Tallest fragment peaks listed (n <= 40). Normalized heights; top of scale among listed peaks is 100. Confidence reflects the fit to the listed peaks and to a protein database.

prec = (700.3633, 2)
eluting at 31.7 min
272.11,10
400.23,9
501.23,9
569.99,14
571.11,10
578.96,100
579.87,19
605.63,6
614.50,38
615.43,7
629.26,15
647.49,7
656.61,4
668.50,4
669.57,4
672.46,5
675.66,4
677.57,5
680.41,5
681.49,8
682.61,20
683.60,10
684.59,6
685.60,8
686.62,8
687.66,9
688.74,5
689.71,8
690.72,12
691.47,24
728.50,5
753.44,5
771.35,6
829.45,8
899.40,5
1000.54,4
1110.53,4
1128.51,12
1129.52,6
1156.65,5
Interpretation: ATAPTETVQTQPR
ID confidence: 99%
Modified residues: none | Calculated mass: 1398.7103 Da | Matched intensity: 63% | Observed mass: 1398.712 Da
Identified fragments: 272.11 y2, 400.23 y3, 501.23 y4, 629.26 y5, 728.50 y6, 829.45 y7, 1156.65 y10, 578.96 y10++, 614.50 y11++, 672.46 b7, 771.35 b8, 899.40 b9, 1000.54 b10, 1128.51 b11, 569.99 y10-H2O++, 753.44 b8-H2O, 1110.53 b11-H2O, 691.47 precursor-H2O++, 1129.52 b11 13C

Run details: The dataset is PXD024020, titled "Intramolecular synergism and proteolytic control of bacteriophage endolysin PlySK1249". The study covers Streptococcus agalactiae FSL S3-026 and Streptococcus dysgalactiae subsp. equisimilis SK1249. Digest: trypsin. Low-resolution MS/MS; allow 0.5 m/z on fragment masses.